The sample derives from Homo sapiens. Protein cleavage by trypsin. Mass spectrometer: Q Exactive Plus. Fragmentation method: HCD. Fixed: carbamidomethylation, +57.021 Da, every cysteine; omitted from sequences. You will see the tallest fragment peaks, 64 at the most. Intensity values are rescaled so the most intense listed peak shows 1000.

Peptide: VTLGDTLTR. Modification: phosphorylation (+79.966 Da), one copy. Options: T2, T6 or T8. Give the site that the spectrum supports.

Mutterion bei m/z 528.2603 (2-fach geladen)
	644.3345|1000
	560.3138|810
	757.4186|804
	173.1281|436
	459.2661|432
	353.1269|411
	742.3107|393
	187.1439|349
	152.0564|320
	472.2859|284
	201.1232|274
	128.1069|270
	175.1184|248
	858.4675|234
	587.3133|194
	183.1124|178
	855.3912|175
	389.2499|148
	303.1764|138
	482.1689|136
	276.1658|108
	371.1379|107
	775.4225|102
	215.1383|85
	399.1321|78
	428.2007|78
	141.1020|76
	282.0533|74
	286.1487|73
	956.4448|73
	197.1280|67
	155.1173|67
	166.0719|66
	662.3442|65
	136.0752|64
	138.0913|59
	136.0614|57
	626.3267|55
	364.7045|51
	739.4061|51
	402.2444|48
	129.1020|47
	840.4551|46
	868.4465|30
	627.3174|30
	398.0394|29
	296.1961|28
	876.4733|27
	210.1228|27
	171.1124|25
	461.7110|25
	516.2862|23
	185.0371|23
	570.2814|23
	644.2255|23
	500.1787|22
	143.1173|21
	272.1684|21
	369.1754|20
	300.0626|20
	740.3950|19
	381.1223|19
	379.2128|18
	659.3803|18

T6 carries the modification: VTLGDT(+79.97)LTR. What is seen for y2 at 276.1658 and y3 at 389.2499 fits T6 and does not fit T8. A modification at T6 accounts for b2 at 201.1232, y6 at 742.3107 and y7 at 855.3912, whereas one at T2 does not.

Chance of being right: 99%
Ions assigned:
ion	m/z
int(LG-CO)	143.1173
int(LG)	171.1124
a2	173.1281
y1	175.1184
b2-H2O	183.1124
int(TL-CO)	187.1439
int(TL-H2O)	197.1280
b2	201.1232
int(TL)	215.1383
y2	276.1658
b3-H2O	296.1961
y7-H3PO4++	379.2128
y3	389.2499
y7++	428.2007
y4-H3PO4	472.2859
y5-H3PO4	587.3133
y6-H3PO4	644.3345
y6	742.3107
y7-H3PO4	757.4186
y7	855.3912
y8-H3PO4	858.4675
y8	956.4448